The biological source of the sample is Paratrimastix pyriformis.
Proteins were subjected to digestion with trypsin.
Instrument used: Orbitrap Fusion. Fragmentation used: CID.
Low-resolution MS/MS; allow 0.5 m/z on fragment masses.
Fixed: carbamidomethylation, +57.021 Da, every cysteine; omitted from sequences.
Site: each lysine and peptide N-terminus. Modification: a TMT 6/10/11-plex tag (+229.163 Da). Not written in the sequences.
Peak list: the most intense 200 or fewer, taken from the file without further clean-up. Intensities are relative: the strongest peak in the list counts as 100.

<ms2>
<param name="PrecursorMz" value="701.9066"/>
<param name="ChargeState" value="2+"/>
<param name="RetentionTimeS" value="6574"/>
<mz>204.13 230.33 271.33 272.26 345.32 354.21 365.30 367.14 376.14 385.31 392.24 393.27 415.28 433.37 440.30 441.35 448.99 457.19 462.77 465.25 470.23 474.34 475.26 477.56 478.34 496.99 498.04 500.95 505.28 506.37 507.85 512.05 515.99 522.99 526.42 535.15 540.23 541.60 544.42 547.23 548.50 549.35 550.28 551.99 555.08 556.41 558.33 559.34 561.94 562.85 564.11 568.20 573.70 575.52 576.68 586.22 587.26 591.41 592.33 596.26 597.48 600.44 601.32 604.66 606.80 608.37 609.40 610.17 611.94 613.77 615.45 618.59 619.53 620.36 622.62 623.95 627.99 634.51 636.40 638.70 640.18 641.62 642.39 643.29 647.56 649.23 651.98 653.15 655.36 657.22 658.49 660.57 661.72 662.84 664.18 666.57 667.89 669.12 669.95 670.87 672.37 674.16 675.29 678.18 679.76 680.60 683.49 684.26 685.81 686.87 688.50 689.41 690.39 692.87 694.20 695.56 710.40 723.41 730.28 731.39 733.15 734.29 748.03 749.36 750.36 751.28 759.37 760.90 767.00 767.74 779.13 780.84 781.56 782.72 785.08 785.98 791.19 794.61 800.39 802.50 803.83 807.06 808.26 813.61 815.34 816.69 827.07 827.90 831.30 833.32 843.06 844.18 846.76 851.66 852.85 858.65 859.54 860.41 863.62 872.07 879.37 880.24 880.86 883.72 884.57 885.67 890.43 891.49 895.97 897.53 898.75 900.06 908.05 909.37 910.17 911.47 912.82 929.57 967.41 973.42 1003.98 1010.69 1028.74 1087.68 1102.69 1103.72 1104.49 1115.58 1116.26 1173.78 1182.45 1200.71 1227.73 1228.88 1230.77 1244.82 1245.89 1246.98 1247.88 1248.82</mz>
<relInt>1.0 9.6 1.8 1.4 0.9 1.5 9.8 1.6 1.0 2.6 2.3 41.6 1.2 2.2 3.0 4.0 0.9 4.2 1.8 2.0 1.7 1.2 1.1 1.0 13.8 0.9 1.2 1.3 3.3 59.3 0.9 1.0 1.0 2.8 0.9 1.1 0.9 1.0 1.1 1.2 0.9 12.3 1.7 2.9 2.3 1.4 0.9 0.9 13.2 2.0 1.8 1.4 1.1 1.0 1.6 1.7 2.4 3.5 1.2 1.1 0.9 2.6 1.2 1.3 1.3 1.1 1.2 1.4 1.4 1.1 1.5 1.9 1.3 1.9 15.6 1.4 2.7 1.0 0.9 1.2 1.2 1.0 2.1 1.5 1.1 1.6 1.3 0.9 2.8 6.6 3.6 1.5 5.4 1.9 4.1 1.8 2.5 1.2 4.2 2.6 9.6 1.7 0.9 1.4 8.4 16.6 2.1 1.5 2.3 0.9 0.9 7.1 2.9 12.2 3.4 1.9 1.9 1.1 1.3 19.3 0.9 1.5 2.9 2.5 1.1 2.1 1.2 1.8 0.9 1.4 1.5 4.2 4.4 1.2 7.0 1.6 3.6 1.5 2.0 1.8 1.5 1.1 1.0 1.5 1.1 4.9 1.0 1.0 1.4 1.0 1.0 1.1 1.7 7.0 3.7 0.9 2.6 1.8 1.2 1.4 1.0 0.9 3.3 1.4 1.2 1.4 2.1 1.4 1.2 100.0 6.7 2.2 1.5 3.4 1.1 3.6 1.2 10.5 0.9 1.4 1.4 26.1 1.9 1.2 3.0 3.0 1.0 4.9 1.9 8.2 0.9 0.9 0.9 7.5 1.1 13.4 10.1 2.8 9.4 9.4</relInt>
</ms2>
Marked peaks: 897.53 = y7 | 506.37 = b2 | 393.27 = b1 | 1010.69 = y8 | 731.39 = b4 | 478.34 = a2 | 692.87 = precursor-H2O++ | 929.57 = b6 | 365.30 = a1 | 672.37 = y5 | 1228.88 = b8 | 1115.58 = b7 | 911.47 = b6-H2O | 655.36 = y5-NH3 | 800.39 = y6
Peptide call: YIPQPTWIR, 99%
Molecular formula: C65[13C]4H104N15[15N]O15 | Mass error: +1.1 ppm | Matched intensity: 42% | Bond coverage: 7 of 8 | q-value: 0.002 | Organism: Paratrimastix pyriformis | Specificity: one end was not made by the enzyme